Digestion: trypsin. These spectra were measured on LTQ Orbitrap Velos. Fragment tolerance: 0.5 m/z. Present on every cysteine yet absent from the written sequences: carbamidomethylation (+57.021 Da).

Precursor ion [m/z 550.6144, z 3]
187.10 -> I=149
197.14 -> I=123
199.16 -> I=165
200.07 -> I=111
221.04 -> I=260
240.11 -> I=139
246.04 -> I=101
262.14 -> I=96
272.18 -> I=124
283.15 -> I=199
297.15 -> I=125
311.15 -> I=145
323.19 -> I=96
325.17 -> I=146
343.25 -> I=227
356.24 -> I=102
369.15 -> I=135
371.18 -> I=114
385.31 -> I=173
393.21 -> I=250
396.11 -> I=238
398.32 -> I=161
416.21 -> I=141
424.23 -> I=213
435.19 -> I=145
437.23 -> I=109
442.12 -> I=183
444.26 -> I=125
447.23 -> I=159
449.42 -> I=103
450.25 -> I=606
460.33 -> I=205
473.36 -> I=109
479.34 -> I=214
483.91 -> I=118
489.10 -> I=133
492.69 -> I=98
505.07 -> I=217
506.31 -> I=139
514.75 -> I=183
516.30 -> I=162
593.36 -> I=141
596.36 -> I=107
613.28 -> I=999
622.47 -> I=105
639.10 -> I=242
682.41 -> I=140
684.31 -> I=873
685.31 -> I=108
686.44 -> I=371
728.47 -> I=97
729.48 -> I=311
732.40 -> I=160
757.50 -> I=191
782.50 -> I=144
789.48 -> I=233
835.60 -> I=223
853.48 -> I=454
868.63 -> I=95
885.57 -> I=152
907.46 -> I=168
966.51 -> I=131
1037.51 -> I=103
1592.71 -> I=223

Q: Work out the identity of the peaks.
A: 262.14 is y2 +DK, 393.21 is y3 +M, 197.14 is y3²⁺, 450.25 is y4 +G, 613.28 is y5 +Y, 684.31 is y6 +A, 435.19 is y8²⁺ +AL, 199.16 is b2 +VV, 442.12 is b4 +NE, 782.50 is b8, 853.48 is b9 +A, 966.51 is b10 +L, 483.91 is b10²⁺, 1037.51 is b11 +A, 424.23 is b4-H2O, 685.31 is y6 13C

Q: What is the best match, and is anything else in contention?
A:
- VVNEPTAAALAYGMDK	secure

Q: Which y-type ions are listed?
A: y2, y3, y4, y5, y6 and y8.